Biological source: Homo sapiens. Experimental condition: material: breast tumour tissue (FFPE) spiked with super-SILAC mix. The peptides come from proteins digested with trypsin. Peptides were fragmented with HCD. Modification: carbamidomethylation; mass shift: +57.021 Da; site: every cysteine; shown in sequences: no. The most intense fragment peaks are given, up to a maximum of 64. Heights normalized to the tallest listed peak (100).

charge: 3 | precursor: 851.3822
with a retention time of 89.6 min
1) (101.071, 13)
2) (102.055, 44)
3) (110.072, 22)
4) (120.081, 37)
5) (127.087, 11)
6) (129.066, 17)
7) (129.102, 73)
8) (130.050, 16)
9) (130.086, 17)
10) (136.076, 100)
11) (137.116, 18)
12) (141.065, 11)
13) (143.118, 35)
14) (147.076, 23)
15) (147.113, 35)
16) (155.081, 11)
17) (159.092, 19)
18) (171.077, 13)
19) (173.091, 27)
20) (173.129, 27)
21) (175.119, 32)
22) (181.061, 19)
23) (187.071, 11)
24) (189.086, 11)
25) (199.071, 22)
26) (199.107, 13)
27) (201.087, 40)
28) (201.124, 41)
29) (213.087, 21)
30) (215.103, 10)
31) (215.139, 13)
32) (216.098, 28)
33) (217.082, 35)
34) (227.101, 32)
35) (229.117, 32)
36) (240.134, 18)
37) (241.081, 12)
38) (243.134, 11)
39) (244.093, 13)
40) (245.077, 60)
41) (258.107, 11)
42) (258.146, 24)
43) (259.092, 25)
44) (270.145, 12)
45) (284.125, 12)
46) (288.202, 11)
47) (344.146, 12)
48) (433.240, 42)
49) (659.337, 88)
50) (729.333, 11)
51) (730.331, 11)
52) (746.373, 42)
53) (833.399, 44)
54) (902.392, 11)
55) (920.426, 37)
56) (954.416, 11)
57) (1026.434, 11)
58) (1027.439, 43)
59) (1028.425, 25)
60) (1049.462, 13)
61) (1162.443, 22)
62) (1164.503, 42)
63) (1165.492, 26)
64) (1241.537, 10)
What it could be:
- GLNTSQESDDDILDESSSPEGTQK [0.90]
Elemental formula: C101H162N28O49 | Theoretical neutral mass: 2551.1045 Da | Bonds covered: 10 of 23 | Taxon: Homo sapiens | Observed mass: 2551.125 Da
Peaks accounted for:
* 147.113 = y1
* 433.240 = y4
* 659.337 = y6
* 746.373 = y7
* 833.399 = y8
* 920.426 = y9
* 1049.462 = y10
* 1164.503 = y11
* 730.331 = b7
* 1162.443 = b11
* 129.102 = y1-H2O
* 130.086 = y1-NH3
* 258.146 = y2-NH3
* 729.333 = y7-NH3
* 143.118 = a2
* 284.125 = internal-PEG
* 344.146 = internal-DDI
* 101.071 = imm. Q
* 102.055 = imm. E